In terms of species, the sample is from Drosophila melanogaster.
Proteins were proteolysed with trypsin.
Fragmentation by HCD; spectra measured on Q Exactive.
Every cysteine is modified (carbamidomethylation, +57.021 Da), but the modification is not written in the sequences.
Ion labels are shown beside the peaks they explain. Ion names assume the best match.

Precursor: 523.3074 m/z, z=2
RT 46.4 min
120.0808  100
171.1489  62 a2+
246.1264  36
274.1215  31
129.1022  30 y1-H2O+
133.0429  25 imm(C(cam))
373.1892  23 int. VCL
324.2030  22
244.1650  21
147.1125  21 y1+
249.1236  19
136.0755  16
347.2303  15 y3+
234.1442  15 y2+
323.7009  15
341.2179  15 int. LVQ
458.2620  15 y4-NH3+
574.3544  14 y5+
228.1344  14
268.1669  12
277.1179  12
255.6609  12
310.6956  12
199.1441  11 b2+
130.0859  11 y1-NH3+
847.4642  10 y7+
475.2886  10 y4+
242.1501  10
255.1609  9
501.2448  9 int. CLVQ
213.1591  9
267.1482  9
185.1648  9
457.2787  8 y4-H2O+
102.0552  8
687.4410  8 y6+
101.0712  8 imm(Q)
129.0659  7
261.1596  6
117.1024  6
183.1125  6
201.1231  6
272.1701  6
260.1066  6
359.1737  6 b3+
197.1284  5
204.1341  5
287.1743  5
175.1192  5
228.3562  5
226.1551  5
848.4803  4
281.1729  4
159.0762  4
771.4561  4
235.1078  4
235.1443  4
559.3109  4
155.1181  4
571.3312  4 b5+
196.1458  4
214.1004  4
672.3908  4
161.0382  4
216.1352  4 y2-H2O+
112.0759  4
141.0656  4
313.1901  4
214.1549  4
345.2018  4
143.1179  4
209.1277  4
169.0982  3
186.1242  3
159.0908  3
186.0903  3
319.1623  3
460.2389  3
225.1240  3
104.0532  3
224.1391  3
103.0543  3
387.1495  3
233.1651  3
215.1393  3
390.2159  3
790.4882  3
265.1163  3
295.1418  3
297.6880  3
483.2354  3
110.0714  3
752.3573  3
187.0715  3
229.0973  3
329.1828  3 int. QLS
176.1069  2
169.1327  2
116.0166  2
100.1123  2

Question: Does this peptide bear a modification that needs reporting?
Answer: No, there is none to report.

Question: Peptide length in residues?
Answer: Number of residues: 9.

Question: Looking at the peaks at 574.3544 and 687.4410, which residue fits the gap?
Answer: The two peaks differ by 113.0866; this matches leucine or isoleucine (L/I), residue mass 113.0841.

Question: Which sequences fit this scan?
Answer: VVCLVQLSK (prob. 0.99)
Looks chimeric with: FEVIVDTPK, 2+, precursor 524.29. Ions: y2+ 244.1650, b2+ 277.1179, y4+ 460.2389, y5+ 559.3109, y6+ 672.3908, y7+ 771.4561